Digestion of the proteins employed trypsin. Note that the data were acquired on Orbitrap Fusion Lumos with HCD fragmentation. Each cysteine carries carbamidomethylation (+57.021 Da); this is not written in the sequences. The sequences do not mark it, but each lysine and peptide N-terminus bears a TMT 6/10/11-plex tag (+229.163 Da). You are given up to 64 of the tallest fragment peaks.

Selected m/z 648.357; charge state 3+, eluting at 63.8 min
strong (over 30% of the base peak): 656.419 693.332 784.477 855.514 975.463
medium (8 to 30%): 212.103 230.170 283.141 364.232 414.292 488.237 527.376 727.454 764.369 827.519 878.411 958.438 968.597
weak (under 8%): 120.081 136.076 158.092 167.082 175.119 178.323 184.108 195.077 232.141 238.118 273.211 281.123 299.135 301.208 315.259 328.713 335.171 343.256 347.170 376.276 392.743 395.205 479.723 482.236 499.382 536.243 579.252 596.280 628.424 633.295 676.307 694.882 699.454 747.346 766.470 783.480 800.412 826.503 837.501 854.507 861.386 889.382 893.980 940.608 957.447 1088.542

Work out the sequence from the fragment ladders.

With a charge of 3+, the precursor at m/z 648.357 amounts to 1942.049 Da as a neutral molecule.

Take water plus a proton (19.018) as the start and read the y series from the C-terminus:
y1 175.119: +156.101 = R
y2 232.141: +57.022 = G
y3 395.205: +163.064 = Y
y4 482.236: +87.031 = S
y5 596.280: +114.044 = N
y6 693.332: +97.052 = P
y7 764.369: +71.037 = A
y8 878.411: +114.042 = N
y9 975.463: +97.052 = P
y10 1088.542: +113.079 = L/I
Difference between MH+ and the last y ion: 854.51 = unidentified residues

b series, N-terminal residue first, counted from a proton (1.007):
b1 301.208: +300.201 = A with the terminal +229.16
b2 414.292: +113.084 = L/I
b3 527.376: +113.084 = L/I
b4 656.419: +129.043 = E
b5 727.454: +71.035 = A
b6 784.477: +57.023 = G
b7 855.514: +71.037 = A
b8 968.597: +113.083 = L/I

The matched peptide is ALLEAGALPNAPNSYGR, calculated mass 1942.048 Da. The masses do not tell L from I, so that choice is not read from the ladders.

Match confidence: near certain, 99%
Ion assignments: 136.076 (immonium Y), 158.092 (y(1)-NH3), 175.119 (y(1)), 184.108 (internal PN-CO), 212.103 (internal PN), 230.170 (cleaved tag), 232.141 (y(2)), 273.211 (a(1)), 281.123 (internal PNS-H2O), 283.141 (internal PNA), 299.135 (internal PNS), 301.208 (b(1)), 347.170 (y(6)++), 395.205 (y(3)), 414.292 (b(2)), 479.723 (y(9)-NH3++), 482.236 (y(4)), 488.237 (y(9)++), 499.382 (a(3)), 527.376 (b(3)), 579.252 (y(5)-NH3), 596.280 (y(5)), 628.424 (a(4)), 656.419 (b(4)), 676.307 (y(6)-NH3), 693.332 (y(6)), 727.454 (b(5)), 747.346 (y(7)-NH3), 764.369 (y(7)), 766.470 (b(6)-H2O), 784.477 (b(6)), 827.519 (a(7)), 837.501 (b(7)-H2O), 855.514 (b(7)), 861.386 (y(8)-NH3), 878.411 (y(8)), 940.608 (a(8)), 957.447 (y(9)-H2O), 958.438 (y(9)-NH3), 968.597 (b(8)), 975.463 (y(9)), 1088.542 (y(10))